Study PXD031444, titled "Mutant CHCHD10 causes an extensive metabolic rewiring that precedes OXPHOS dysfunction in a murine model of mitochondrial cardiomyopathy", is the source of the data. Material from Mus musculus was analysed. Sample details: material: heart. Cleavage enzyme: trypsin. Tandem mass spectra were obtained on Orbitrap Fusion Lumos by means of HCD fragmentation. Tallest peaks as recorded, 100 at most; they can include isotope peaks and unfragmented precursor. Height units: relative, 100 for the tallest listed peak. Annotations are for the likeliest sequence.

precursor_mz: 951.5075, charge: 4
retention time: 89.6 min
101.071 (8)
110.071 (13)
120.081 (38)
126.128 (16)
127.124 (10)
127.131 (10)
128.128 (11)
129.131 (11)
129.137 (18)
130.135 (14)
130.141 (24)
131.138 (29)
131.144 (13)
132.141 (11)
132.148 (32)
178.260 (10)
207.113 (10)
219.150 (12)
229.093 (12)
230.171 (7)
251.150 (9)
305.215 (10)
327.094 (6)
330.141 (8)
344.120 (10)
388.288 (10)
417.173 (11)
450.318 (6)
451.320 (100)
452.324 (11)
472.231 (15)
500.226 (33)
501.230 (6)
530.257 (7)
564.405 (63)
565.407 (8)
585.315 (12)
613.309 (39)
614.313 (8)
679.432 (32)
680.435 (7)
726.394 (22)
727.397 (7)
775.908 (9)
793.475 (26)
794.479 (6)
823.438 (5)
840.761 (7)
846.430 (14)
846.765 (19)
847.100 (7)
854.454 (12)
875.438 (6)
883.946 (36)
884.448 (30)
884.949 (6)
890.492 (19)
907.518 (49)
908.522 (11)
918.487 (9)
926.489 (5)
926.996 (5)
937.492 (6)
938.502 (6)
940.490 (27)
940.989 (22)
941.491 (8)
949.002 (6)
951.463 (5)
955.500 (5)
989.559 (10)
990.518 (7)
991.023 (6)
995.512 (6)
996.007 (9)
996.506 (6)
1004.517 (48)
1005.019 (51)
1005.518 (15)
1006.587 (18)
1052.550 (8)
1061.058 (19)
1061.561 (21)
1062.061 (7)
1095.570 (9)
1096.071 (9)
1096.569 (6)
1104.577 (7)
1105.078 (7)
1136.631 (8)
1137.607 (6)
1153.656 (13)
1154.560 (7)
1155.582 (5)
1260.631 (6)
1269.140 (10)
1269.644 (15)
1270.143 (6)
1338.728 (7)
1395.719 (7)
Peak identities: 451.32 is y1 | 564.41 is y2 | 679.43 is y3 | 793.48 is y4 | 907.52 is y5 | 1006.59 is y6 | 1153.66 is y7 | 500.23 is b4 | 613.31 is b5 | 726.39 is b6 | 854.45 is b7 | 955.50 is b8 | 1338.73 is b11 | 775.91 is b13²⁺ | 883.95 is b15²⁺ | 940.49 is b16²⁺ | 1004.52 is b17²⁺ | 1061.06 is b18²⁺ | 1104.58 is b19²⁺ | 1269.14 is b23²⁺ | 846.43 is b23³⁺ | 890.49 is y5-NH3 | 989.56 is y6-NH3 | 1136.63 is y7-NH3 | 937.49 is b8-H2O | 875.44 is b15-NH3²⁺ | 995.51 is b17-H2O²⁺ | 996.01 is b17-NH3²⁺ | 1052.55 is b18-NH3²⁺ | 1095.57 is b19-H2O²⁺ | 1260.63 is b23-NH3²⁺ | 207.11 is a2 | 472.23 is a4 | 585.32 is a5 | 229.09 is int NN | 251.15 is int HL | 330.14 is int TGNG | 344.12 is int NND | 101.07 is imm(Q) | 110.07 is imm(H) | 120.08 is imm(F) | 305.22 is tag ion | 126.13 is reporter | 127.12 is reporter | 127.13 is reporter | 128.13 is reporter | 129.13 is reporter | 129.14 is reporter | 130.14 is reporter | 130.14 is reporter | 131.14 is reporter | 131.14 is reporter | 132.14 is reporter | 132.15 is reporter | 452.32 is y1 13C | 501.23 is b4 13C | 565.41 is y2 13C | 614.31 is b5 13C | 680.44 is y3 13C | 727.40 is b6 13C | 794.48 is y4 13C | 846.77 is b23³⁺ 13C | 847.10 is b23³⁺ 13C2 | 884.45 is b15²⁺ 13C | 884.95 is b15²⁺ 13C2 | 908.52 is y5 13C | 938.50 is b8-H2O 13C | 940.99 is b16²⁺ 13C | 941.49 is b16²⁺ 13C2 | 996.51 is b17-NH3²⁺ 13C | 1005.02 is b17²⁺ 13C | 1005.52 is b17²⁺ 13C2 | 1061.56 is b18²⁺ 13C | 1062.06 is b18²⁺ 13C2 | 1096.07 is b19-H2O²⁺ 13C | 1096.57 is b19-H2O²⁺ 13C2 | 1105.08 is b19²⁺ 13C | 1269.64 is b23²⁺ 13C | 1270.14 is b23²⁺ 13C2
Match: SFQHLLQTLNRPDSELQLSTGNGLFVNNDLK[TMTpro] - 99%
Molecular formula: C161[13C]7H269N45[15N]2O53
Theoretical neutral mass: 3801.9974 Da
Precursor mass error: +0.9 ppm
Share of listed intensity explained: 90%
Neutral mass: 3802.001 Da
Order not fixed by the main ion series: S1-H4, L9-R11, P12-D13, S14-E15, T20-G23